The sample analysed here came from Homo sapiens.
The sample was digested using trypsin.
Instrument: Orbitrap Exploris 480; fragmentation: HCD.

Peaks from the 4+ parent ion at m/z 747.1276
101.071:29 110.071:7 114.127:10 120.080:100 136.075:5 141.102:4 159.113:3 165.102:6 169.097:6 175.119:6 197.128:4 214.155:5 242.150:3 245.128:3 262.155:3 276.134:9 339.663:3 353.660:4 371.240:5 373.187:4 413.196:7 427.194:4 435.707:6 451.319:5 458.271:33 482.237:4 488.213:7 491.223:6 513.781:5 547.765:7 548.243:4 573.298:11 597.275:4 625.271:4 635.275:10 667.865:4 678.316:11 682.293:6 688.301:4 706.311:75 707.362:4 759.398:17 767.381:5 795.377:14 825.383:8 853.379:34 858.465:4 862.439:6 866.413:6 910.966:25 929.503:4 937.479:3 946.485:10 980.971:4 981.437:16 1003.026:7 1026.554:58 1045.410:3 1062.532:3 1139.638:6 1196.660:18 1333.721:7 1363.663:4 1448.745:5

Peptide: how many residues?
Length: 24 residues.

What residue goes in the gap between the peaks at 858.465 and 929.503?
The match is alanine (A): gap 71.038, residue mass 71.037.

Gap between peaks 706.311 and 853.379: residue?
Observed 147.068, residue mass 147.068, matched to phenylalanine (F).

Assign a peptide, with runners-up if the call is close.
* (tmtpro)-Y(ph)SAFQLAPFQDHGLPAVSVDSPVR 0.99

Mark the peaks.
- imm Q, 101.071
- imm H, 110.071
- imm F, 120.080
- imm Y, 136.075
- internal-AP-CO, 141.102
- internal-AP, 169.097
- y1, 175.119
- internal-PV, 197.128
- internal-QL-CO, 214.155
- internal-QL, 242.150
- internal-PF, 245.128
- internal-FQ, 276.134
- y3, 371.240
- internal-PFQ, 373.187
- y4, 458.271
- internal-PFQD, 488.213
- y10^2+, 513.781
- b1, 548.243
- y5, 573.298
- internal-PFQDH, 625.271
- b2, 635.275
- a3, 678.316
- internal-PFQDHG, 682.293
- b3-H2O, 688.301
- b3, 706.311
- y7, 759.398
- a4, 825.383
- b4, 853.379
- y8, 858.465
- y16^2+, 862.439
- y17^2+, 910.966
- y9, 929.503
- y18-H2O^2+, 937.479
- y18^2+, 946.485
- b5, 981.437
- y19^2+, 1003.026
- y10, 1026.554
- y11, 1139.638
- y12, 1196.660
- y13, 1333.721
- y14, 1448.745

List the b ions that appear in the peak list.
b1, b2, b3, b4 and b5.

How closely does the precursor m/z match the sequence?
Referenced to the computed m/z of 747.1262, the error is +1.8 ppm.